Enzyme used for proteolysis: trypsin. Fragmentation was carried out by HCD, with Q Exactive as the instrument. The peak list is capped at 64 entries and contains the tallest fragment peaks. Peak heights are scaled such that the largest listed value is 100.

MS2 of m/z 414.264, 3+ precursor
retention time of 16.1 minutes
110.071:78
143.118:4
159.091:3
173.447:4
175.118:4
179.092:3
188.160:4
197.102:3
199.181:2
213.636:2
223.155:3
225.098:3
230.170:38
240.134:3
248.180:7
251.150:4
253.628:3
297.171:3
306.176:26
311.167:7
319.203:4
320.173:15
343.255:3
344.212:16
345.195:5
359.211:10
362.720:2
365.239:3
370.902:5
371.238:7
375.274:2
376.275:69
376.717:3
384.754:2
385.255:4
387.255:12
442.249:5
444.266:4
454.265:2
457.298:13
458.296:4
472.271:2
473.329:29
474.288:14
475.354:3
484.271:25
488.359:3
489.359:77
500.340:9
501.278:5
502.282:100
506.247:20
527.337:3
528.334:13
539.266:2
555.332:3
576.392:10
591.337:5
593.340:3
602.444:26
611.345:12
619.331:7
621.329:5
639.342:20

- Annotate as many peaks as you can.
  376.275 y1, 489.359 y2, 602.444 y3, 344.212 b1, 502.282 b3, 639.342 b4, 320.173 b4^2, 376.717 b5^2, 484.271 b3-H2O, 621.329 b4-H2O, 311.167 b4-H2O^2, 387.255 a2, 474.288 a3, 611.345 a4, 197.102 internal-SH-CO, 223.155 internal-HL-CO, 225.098 internal-SH, 251.150 internal-HL, 110.071 imm H, 230.170 whole tag

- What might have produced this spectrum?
  - [TMT6plex]-NASHLLK[TMT6plex] (95%)

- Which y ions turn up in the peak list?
  y1, y2 and y3.

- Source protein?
  Glyceraldehyde-3-phosphate dehydrogenase GAPB, chloroplastic (GAPB, P25857), residues 121 to 127 (shared; other genes: 2).

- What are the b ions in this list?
  b1, b3, b4 and b5.

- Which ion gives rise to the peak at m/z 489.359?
  m/z 489.359 = y2; the last 2 residues (LK), charge 1+.